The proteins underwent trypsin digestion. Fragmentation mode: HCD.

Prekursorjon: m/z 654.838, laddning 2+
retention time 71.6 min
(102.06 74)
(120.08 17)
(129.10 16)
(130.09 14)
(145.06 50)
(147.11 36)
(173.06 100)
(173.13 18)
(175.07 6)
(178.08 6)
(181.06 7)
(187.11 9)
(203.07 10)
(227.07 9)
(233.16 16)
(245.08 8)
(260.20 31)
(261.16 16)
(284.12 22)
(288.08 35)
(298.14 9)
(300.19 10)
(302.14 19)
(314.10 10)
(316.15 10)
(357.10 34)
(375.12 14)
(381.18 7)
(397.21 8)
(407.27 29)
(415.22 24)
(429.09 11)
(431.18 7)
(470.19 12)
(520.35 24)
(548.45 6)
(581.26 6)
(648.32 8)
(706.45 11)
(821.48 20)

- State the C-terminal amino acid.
  Residue: lysine (K).

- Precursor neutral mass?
  Subtract 1.00728 from the m/z and multiply the result by 2: 1307.661 Da.

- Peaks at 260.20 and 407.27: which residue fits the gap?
  The gap comes to 147.07. The residue that fits is phenylalanine (F), residue mass 147.07.

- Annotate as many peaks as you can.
  * 102.06 = Imm-E
* 120.08 = Imm-F
* 129.10 = y1-H2O
* 130.09 = y1-NH3
* 145.06 = a1
* 147.11 = y1
* 173.06 = b1
* 175.07 = internal-DS-CO
* 187.11 = internal-SV
* 203.07 = internal-DS
* 233.16 = internal-LF-CO
* 260.20 = y2
* 261.16 = internal-LF
* 284.12 = internal-DSV-H2O
* 288.08 = b2
* 298.14 = internal-DSL-H2O
* 300.19 = internal-SVL
* 302.14 = internal-DSV
* 316.15 = internal-DSL
* 357.10 = b3-H2O
* 375.12 = b3
* 407.27 = y3
* 415.22 = internal-LDSV
* 431.18 = internal-DSLD
* 470.19 = b4-H2O
* 520.35 = y4
* 706.45 = y6
* 821.48 = y7

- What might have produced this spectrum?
  (carb)-EDSLDSVLFLK (near certain, 99%)

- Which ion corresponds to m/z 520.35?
  At m/z 520.35 the ion is y4, which denotes the last 4 residues (LFLK), charge 1+.

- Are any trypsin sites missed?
  None.

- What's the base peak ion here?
  m/z 173.06 corresponds to b1, i.e. the first residue (E), charge 1+.